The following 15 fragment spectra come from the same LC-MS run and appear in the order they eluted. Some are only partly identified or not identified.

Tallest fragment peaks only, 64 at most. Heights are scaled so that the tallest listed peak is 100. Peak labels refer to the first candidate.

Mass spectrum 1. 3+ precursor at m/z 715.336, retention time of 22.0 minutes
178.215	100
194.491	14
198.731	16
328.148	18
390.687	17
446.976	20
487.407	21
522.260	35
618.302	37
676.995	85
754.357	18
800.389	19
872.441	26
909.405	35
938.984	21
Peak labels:
ion	m/z
y3	328.15
b6++	390.69
y5	522.26
y11++	618.30
y17+++	677.00
y8	872.44
b7	909.41
Potential peptides:
1) DHRHPHEPHEHGRPPPPD (confidence 90%)
Formula: C92H130N34O27
Precursor neutral mass: 2142.986 Da
Residues the ladder does not order: H2-H6, P8-E10, H11-R13, P16-D18

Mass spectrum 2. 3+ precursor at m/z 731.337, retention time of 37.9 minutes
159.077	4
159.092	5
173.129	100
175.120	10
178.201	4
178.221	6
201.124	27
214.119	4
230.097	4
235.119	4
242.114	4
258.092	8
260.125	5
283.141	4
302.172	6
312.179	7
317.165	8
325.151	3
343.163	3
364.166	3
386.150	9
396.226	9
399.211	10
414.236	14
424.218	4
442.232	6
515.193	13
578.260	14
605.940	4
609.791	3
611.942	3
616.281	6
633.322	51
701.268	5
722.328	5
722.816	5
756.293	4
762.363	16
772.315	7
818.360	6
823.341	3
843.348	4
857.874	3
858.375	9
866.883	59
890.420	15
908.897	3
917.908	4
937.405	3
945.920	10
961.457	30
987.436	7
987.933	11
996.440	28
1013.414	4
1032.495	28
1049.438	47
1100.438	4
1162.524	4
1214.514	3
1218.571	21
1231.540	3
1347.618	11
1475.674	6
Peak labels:
ion	m/z
TG internal	159.08
W immonium	159.09
a2	173.13
y1	175.12
b2	201.12
PC[Carbamidomethyl]-CO internal	230.10
PH internal	235.12
PC[Carbamidomethyl] internal	258.09
y4-NH3++	260.13
b3	302.17
y2	312.18
y5++	317.17
PC[Carbamidomethyl]Q internal	386.15
y3	399.21
b5-H2O	442.23
PC[Carbamidomethyl]QE internal	515.19
y10++	609.79
y5	633.32
PC[Carbamidomethyl]QEW internal	701.27
y6	762.36
y13++	818.36
y14-H2O++	857.87
y14-NH3++	858.38
y14++	866.88
y7	890.42
y15-NH3++	908.90
y16-NH3++	937.41
y16++	945.92
y8	961.46
y17-H2O++	987.44
y17-NH3++	987.93
y17++	996.44
y9	1032.50
b11-NH3	1214.51
y10	1218.57
b11	1231.54
y11	1347.62
y12	1475.67
Potential peptides:
1) TVTGTPC[Carbamidomethyl]QEWAAQEPHSHR (confidence 99%)
Formula: C92H138N30O31S
Precursor neutral mass: 2190.989 Da
Residues the ladder does not order: T1-V2, G4-T5, P15-H16

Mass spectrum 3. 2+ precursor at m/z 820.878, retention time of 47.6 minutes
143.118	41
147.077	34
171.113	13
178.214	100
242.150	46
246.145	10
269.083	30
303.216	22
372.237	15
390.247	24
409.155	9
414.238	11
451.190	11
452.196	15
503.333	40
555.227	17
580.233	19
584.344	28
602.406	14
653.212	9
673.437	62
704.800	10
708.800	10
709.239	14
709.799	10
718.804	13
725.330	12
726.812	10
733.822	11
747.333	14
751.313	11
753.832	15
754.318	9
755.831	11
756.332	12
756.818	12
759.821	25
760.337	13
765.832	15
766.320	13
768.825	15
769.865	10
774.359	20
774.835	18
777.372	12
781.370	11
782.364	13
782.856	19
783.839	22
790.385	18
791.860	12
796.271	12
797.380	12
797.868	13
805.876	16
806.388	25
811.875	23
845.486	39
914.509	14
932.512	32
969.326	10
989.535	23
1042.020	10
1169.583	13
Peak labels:
ion	m/z
b2	242.15
y2	303.22
y3-H2O	372.24
y3	390.25
y8-H2O++	414.24
y4	503.33
y5	602.41
y6	673.44
b6	709.24
b7	796.27
precursor-H2O++	811.88
y8	845.49
y9-H2O	914.51
y9	932.51
y10	989.54
Potential peptides:
1) IQIEDGSGDAVLSRK, carrying an iron(III) ion in place of three protons (+52.911 Da) at an undetermined site (confidence 90%)
Precursor neutral mass: 1639.741 Da

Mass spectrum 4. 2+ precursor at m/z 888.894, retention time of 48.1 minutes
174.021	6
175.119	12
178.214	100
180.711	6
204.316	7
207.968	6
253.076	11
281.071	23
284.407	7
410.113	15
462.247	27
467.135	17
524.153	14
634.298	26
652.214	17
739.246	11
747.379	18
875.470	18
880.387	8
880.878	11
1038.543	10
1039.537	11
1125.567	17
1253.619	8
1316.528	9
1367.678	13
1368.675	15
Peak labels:
ion	m/z
y1	175.12
a2	253.08
b2	281.07
b3	410.11
y3	462.25
b4	467.14
b5	524.15
y5	634.30
b6	652.21
b7	739.25
y6	747.38
y7	875.47
precursor-NH3++	880.39
y8	1038.54
y9	1125.57
y10	1253.62
y12	1367.68
y12 13C	1368.68
Potential peptides:
1) C[Pyro-carbamidomethyl]HEGGQSYKIGDTWR (confidence 75%)
Precursor neutral mass: 1775.773 Da

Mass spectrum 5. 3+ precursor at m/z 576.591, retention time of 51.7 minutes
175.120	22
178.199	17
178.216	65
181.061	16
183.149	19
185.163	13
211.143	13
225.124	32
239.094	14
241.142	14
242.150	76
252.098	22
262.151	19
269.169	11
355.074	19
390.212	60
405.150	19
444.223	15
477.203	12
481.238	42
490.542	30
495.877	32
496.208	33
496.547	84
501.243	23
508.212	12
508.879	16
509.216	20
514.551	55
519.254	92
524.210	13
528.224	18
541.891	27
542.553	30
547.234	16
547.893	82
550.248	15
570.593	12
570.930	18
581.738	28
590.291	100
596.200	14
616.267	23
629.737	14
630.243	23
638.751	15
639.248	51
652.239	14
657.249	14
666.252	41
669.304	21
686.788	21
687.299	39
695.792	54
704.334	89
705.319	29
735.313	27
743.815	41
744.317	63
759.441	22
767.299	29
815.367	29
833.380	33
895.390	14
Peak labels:
ion	m/z
y1	175.12
b2-NH3	225.12
b2	242.15
y2	262.15
y3	390.21
y8++	481.24
y12+++	496.21
y4-H2O	501.24
y4	519.25
precursor-H2O+++	570.59
precursor-H2O+++ 13C	570.93
y5	590.29
y10-H2O++	629.74
y10++	638.75
y6-NH3	687.30
y6	704.33
y12++	743.82
y12++ 13C	744.32
b6	767.30
y7-H2O	815.37
y7	833.38
b7	895.39
Potential peptides:
1) LQPLDFKENAEQSR plus an iron(III) ion in place of three protons (+52.911 Da), site not determined (confidence 90%)
Precursor neutral mass: 1726.751 Da

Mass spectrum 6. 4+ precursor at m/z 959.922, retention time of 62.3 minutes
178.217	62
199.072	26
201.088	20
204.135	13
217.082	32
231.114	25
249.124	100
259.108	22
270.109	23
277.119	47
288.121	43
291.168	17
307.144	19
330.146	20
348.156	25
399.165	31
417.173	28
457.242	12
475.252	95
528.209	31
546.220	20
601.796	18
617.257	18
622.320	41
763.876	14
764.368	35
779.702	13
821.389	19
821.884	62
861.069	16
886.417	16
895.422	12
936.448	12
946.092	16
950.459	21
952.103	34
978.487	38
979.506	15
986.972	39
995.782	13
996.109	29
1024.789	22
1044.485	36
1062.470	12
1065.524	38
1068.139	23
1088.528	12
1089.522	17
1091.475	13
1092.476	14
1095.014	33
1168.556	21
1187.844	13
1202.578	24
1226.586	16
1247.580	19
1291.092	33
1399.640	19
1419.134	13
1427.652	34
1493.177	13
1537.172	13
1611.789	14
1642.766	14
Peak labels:
ion	m/z
SE-H2O internal	199.07
EA internal	201.09
y2	204.14
SE internal	217.08
a2	249.12
b2-H2O	259.11
ASE-H2O internal	270.11
b2	277.12
ASE internal	288.12
y3	291.17
b3-H2O	330.15
b3	348.16
b4-H2O	417.17
y5-H2O	457.24
y5	475.25
b5-H2O	546.22
y12++	601.80
b6-H2O	617.26
y6	622.32
y18++	936.45
y10	978.49
y19++	986.97
y29+++	996.11
y11	1065.52
y31+++	1068.14
y12	1202.58
y30++	1537.17
Potential peptides:
1) EFASEAESM[Oxidation]GSDSGTFTNTKETSSHHSGVAEFPSSGK (confidence 40%)
Precursor neutral mass: 3835.659 Da

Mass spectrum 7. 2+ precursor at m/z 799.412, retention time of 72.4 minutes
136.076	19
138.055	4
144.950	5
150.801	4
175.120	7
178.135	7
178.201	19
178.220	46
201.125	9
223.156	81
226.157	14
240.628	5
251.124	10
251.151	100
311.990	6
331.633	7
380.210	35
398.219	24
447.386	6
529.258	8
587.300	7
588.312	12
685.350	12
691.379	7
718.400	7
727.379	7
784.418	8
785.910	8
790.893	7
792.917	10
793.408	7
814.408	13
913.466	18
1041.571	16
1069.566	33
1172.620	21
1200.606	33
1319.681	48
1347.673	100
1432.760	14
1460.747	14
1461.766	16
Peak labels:
ion	m/z
y1	175.12
a2	223.16
b2	251.15
b3-H2O	380.21
b3	398.22
precursor-NH3++	790.89
y9	1200.61
y10	1347.67
y11	1460.75
Potential peptides:
1) HIFEEC[Carbamidomethyl]IKKTLR with an aluminium ion in place of three protons (+23.958 Da) (unlocalised) (confidence 40%)
Precursor neutral mass: 1596.809 Da

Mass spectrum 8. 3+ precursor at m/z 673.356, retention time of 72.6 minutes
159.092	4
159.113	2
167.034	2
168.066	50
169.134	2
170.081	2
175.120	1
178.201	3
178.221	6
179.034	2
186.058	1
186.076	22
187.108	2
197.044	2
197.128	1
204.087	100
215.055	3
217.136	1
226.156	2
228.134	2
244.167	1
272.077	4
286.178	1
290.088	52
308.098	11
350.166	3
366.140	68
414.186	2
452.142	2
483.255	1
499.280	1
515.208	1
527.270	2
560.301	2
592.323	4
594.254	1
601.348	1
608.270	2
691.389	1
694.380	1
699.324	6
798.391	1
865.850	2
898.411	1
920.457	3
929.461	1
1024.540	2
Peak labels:
ion	m/z
a2	159.11
y1	175.12
b2	187.11
b3	286.18
y6++	350.17
y6	699.32
y7	798.39
b12	1024.54
Potential peptides:
1) SVVQPSVGAAAGPVVPPC[Carbamidomethyl]P[Oxidation]GR (confidence 35%)
Precursor neutral mass: 2017.046 Da

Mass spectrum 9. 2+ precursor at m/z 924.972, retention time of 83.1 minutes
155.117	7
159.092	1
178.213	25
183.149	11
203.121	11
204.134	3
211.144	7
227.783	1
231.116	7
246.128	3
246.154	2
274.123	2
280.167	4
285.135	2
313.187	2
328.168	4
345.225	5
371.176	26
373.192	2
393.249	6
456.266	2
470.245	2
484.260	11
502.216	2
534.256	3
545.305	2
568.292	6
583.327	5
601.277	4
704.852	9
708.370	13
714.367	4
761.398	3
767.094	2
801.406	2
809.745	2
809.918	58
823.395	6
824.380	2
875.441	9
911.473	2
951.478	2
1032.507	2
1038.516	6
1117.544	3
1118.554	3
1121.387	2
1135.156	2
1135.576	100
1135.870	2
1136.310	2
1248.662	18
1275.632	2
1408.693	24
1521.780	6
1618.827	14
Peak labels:
ion	m/z
PI-CO internal	183.15
a2	203.12
PI internal	211.14
b2	231.12
IC[Carbamidomethyl]-CO internal	246.13
y2	246.15
IC[Carbamidomethyl] internal	274.12
PSK internal	313.19
b3	328.17
y3	345.23
PIC[Carbamidomethyl] internal	371.18
PIC[Carbamidomethyl]L internal	484.26
MPIC[Carbamidomethyl] internal	502.22
y5	545.31
y10++	568.29
b5	601.28
y12++	704.85
y6	708.37
b6	714.37
y13++	761.40
y14-NH3++	801.41
y14++	809.92
y7	823.40
y15++	875.44
y8	951.48
y9	1038.52
y10-NH3	1118.55
y10	1135.58
y11	1248.66
y12	1408.69
y13	1521.78
y14	1618.83
Potential peptides:
1) VMPIC[Carbamidomethyl]LPSKDYAEVGR[Methyl] (confidence 85%)
Formula: C81H133N21O24S2
Precursor neutral mass: 1847.929 Da
Residues the ladder does not order: A12-E13, G15-R16

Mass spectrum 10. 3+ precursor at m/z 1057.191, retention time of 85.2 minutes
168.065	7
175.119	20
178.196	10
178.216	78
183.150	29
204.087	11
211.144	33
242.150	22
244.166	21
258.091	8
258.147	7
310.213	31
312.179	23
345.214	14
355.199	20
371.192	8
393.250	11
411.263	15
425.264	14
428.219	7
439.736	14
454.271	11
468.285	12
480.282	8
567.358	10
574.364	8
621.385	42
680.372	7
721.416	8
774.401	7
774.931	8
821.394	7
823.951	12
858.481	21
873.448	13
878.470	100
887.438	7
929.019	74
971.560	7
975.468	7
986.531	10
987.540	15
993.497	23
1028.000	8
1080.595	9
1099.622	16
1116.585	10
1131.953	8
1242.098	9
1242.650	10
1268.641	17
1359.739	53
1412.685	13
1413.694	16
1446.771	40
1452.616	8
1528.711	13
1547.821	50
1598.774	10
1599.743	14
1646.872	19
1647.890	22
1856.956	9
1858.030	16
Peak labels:
ion	m/z
y1	175.12
b2	242.15
PVI internal	310.21
y2	312.18
b3	371.19
y3	425.26
b7-H2O++	428.22
y7++	439.74
y5	621.39
b7	873.45
y7	878.47
b8	986.53
b8 13C	987.54
y8	993.50
b9	1099.62
y10	1268.64
y12	1412.69
y12 13C	1413.69
Potential peptides:
1) LQETSKWLLSQQQADGSFQDPC[Carbamidomethyl]PVIHR as its M+1 isotope (confidence 90%)
Formula: C138H214N40O44S
Precursor neutral mass: 3168.551 Da (M+1 peak)
Residues the ladder does not order: L1-Q2, T4-W7, S10-D15, G16-S17, F18-Q19, P21-C22, P23-V24

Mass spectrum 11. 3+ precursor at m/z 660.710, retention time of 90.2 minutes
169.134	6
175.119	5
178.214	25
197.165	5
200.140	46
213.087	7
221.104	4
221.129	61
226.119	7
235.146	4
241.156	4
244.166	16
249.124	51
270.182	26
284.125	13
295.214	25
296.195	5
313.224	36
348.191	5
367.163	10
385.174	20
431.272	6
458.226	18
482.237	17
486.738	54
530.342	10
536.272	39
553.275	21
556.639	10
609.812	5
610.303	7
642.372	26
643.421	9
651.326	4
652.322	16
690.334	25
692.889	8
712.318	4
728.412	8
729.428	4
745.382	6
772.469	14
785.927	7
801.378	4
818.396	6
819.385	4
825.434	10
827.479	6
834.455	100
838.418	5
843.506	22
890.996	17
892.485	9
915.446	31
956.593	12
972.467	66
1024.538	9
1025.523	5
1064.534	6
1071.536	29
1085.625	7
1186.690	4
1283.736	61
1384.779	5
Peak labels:
ion	m/z
y1	175.12
b2	200.14
PD internal	213.09
PDA internal	284.13
b3-H2O	295.21
b3-NH3	296.20
b3	313.22
PDAT internal	385.17
y3	431.27
y4	530.34
y15+++	556.64
y11++	642.37
y5	643.42
y12++	692.89
y13++	728.41
y6	772.47
y14++	785.93
y15++	834.46
y7	843.51
y16++	891.00
y8	956.59
b10	1024.54
y9	1085.63
y10	1186.69
y11	1283.74
y12	1384.78
Potential peptides:
1) AKLPDATPTELAELVNK[Methyl]R (confidence 85%)
Formula: C87H150N24O28
Precursor neutral mass: 1979.108 Da
Residues the ladder does not order: A1-K2, N16-K17

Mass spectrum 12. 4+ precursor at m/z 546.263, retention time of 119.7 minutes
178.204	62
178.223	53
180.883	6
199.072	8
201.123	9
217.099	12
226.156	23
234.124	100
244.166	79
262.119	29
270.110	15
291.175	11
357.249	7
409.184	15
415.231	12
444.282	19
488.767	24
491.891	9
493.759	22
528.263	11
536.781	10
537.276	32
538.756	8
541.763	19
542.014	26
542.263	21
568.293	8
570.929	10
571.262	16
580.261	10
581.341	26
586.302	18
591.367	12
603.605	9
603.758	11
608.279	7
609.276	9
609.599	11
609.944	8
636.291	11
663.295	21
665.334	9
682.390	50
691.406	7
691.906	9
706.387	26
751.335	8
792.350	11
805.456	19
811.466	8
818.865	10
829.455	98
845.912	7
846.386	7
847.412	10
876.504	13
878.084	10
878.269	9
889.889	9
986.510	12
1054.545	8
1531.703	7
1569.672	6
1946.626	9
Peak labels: none made
Potential peptides: unassigned
Precursor neutral mass: 2181.023 Da

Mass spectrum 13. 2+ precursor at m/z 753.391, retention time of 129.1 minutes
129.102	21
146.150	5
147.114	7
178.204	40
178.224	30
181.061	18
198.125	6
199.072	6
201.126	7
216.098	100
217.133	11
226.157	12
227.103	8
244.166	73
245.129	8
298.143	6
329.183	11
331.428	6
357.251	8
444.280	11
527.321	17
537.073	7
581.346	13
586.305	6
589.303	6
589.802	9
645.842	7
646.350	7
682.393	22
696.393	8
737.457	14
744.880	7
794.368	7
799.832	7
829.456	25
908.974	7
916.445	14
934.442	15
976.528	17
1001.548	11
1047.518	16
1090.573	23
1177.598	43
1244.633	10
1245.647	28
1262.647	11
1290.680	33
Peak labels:
ion	m/z
y1-H2O	129.10
y1	147.11
b2-NH3	199.07
b2	216.10
y2-H2O	226.16
y2	244.17
b3	329.18
y3	357.25
y4	444.28
y5	581.35
y10++	589.30
y10++ 13C	589.80
y11++	645.84
y11++ 13C	646.35
y6	682.39
precursor-NH3++	744.88
y7	829.46
y8	976.53
y9	1090.57
y10	1177.60
y11	1290.68
Potential peptides:
1) SQLSNFFTHSLPK (confidence 99%)
Formula: C69H104N18O20
Precursor neutral mass: 1504.767 Da
Residues the ladder does not order: S1-Q2

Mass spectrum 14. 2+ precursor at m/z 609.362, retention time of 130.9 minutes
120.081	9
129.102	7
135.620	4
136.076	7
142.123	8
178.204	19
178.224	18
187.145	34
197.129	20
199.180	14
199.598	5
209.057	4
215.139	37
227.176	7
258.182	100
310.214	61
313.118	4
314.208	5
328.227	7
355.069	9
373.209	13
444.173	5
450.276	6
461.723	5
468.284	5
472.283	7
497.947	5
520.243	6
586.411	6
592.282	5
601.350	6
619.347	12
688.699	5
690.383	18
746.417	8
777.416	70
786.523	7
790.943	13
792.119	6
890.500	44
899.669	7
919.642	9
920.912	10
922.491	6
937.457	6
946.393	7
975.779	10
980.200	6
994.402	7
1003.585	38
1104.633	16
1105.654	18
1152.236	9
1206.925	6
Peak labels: none made
Potential peptides: not identified
Precursor neutral mass: 1216.709 Da

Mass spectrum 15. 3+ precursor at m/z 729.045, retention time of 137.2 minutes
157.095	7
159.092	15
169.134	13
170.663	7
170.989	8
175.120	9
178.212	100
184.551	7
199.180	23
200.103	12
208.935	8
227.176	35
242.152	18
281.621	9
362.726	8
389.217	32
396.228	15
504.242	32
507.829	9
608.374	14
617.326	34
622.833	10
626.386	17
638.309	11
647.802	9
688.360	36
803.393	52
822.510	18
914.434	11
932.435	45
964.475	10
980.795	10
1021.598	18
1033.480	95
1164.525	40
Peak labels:
ion	m/z
y1	175.12
a2	199.18
AQ internal	200.10
b2	227.18
LQ internal	242.15
y3	389.22
y4	504.24
b6-H2O	608.37
y5	617.33
b6	626.39
y6	688.36
y7	803.39
b8	822.51
y8-H2O	914.43
y8	932.44
b10	1021.60
y9	1033.48
y10	1164.53
Potential peptides:
1) ILLQGTPVAQMTEDAIDAE[Methyl]R (confidence 80%)
Precursor neutral mass: 2184.113 Da

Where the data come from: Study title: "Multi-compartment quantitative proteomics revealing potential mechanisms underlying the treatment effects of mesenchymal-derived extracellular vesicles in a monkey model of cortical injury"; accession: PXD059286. This one is from Macaca mulatta. Recorded for this sample: material: depleted plasma; health: cortical injury of primary motor cortex; time: 14 days after injury (before second infusion). Protease for the digest: trypsin. Fragmentation was carried out by HCD, with Orbitrap Fusion Lumos as the instrument.